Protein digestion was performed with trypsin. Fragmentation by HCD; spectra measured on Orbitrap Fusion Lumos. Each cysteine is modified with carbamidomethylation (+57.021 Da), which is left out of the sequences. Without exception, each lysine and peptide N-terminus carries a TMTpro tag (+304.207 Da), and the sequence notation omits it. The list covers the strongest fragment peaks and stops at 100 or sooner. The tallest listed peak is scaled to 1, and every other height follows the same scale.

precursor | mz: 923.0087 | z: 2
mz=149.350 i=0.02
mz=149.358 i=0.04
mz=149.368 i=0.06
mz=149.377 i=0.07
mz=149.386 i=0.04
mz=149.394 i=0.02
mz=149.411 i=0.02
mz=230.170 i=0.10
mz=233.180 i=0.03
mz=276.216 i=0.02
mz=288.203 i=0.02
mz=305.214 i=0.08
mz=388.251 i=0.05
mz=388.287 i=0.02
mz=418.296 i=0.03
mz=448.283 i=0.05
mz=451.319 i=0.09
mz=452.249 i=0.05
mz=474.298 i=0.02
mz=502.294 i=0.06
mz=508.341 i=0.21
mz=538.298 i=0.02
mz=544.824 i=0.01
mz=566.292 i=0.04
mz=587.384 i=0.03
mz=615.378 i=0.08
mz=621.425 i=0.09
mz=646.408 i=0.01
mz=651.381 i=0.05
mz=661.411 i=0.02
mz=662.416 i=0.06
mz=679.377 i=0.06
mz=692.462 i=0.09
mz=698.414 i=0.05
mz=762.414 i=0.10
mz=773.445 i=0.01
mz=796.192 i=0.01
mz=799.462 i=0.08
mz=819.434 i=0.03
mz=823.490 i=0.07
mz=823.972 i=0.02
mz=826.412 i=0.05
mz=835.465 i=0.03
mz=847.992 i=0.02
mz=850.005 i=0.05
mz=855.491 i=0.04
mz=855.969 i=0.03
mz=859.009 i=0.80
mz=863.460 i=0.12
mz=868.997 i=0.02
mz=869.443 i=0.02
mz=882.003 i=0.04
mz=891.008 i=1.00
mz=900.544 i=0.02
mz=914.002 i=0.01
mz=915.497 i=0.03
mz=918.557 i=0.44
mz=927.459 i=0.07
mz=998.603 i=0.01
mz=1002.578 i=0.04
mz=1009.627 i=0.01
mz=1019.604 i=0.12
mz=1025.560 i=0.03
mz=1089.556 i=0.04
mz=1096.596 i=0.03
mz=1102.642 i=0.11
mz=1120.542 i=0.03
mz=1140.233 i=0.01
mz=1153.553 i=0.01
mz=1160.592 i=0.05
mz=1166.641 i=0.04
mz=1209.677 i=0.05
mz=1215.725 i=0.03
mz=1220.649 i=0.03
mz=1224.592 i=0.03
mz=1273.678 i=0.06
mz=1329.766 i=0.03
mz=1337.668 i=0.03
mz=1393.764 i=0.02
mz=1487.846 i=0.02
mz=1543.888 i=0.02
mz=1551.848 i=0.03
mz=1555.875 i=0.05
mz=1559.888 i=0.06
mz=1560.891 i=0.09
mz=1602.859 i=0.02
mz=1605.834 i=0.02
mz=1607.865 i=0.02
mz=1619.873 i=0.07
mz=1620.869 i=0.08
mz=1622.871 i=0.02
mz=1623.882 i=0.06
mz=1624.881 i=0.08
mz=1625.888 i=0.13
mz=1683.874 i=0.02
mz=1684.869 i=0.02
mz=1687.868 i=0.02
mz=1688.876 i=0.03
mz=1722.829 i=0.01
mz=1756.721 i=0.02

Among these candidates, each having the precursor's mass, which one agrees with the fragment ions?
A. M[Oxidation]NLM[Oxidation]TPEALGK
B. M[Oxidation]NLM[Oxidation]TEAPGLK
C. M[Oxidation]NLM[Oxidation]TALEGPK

Best fit: A

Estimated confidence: 0.99
Identified fragments:
891.008 precursor-CH4SO^2
918.557 y_6
508.341 y_2
1019.604 y_7
863.460 b_5-CH4SO
1102.642 y_8-CH4SO
762.414 b_4-CH4SO
451.319 y_1
621.425 y_3
692.462 y_4
615.378 b_3-CH4SO
305.214 cleaved tag
927.459 b_5
502.294 b_2-CH4SO
679.377 b_3
1273.678 b_9-CH4SO
452.249 b_1
826.412 b_4
1160.592 b_8-CH4SO
651.381 a_3
1166.641 y_8
566.292 b_2
1089.556 b_7-CH4SO
1002.578 y_7-NH3
1329.766 y_10-CH4SO
1215.725 y_9-CH4SO
1337.668 b_9
1224.592 b_8
1393.764 y_10
538.298 a_2
900.544 y_6-H2O
914.002 precursor-H2O^2
1153.553 b_7